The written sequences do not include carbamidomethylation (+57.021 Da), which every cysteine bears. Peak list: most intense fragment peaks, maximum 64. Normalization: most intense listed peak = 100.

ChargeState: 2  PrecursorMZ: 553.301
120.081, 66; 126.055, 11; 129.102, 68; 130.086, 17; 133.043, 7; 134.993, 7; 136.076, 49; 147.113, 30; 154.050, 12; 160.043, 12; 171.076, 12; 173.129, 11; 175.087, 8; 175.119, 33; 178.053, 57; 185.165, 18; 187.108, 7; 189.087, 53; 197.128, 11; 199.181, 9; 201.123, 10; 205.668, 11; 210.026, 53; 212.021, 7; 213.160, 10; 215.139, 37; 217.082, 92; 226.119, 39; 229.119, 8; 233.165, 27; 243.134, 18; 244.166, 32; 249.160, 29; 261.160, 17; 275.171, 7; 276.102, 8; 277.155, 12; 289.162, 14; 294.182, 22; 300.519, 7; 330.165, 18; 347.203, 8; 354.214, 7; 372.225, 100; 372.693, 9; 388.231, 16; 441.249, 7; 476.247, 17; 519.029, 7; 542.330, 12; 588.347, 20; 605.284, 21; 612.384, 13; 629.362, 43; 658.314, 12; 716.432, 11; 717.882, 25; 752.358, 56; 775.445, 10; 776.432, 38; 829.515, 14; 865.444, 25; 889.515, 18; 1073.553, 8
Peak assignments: imm. F (120.081) | y(1)-H2O (129.102) | y(1)-NH3 (130.086) | y(1) (147.113) | a(2) (189.087) | b(2) (217.082) | y(2) (275.171) | b(3) (330.165) | y(3)-H2O (354.214) | y(3) (372.225) | y(5) (542.330) | y(6) (629.362) | y(7) (776.432) | y(8) (889.515)
Assignment: SELFSGLPQK (99%)
Modifications: none
Calculated monoisotopic mass: 1104.5815 Da
Intensity explained: 39%
Protein match: Probable arginine--tRNA ligase, mitochondrial (RARS2, Q5T160)
Observed mass: 1104.587 Da
Order not shown by the fragments: S1-E2, G6-L7

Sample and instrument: Taxonomy: Homo sapiens. Sample conditions: material: oocyte (single cell); time: germinal vesicle stage; treatment: none (immature). Digestion protease: trypsin. MS instrument: Q Exactive HF | fragmentation: HCD.